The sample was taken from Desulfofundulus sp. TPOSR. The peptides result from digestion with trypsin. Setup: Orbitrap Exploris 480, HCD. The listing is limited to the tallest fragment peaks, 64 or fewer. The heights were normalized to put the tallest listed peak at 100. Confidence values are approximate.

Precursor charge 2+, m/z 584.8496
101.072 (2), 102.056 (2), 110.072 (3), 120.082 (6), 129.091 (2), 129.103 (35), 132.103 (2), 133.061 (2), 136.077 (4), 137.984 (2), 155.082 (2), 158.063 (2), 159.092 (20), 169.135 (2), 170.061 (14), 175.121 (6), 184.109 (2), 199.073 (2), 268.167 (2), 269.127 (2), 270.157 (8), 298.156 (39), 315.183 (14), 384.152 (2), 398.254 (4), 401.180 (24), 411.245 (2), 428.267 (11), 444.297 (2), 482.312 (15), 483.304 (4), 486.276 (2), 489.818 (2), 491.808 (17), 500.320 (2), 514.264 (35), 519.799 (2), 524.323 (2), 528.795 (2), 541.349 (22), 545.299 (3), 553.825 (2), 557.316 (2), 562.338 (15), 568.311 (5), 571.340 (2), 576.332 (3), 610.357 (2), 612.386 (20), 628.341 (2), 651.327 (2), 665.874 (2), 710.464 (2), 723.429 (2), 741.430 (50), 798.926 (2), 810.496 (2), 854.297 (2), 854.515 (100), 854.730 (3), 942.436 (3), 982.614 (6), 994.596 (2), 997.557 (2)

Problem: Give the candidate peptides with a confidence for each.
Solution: WKIEAPGLVR
Posterior probability: 0.99
Not ruled out: none

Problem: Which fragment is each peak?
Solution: y8 854.515; y7 741.430; b2-NH3 298.156; y5 541.349; y6 612.386; immonium W 159.092; y9 2+ 491.808; b2 315.183; b3 428.267; y9 982.614; y1 175.121; precursor-NH3 2+ 576.332; b5 628.341; y7-H2O 723.429; b4 557.316; immonium E 102.056; internal PG 155.082; b3-NH3 411.245; y4 444.297; y5-NH3 524.323; internal PGL 268.167

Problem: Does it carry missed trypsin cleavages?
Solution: The number of missed sites is 1: after K2.

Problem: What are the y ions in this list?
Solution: y1, y4, y5, y6, y7, y8 and y9.

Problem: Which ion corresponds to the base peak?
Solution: For m/z 854.515, the assignment is y8: the last 8 residues (IEAPGLVR), charge 1+.

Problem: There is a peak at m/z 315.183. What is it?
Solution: The peak at m/z 315.183 belongs to b2, i.e. the first 2 residues (WK), charge 1+.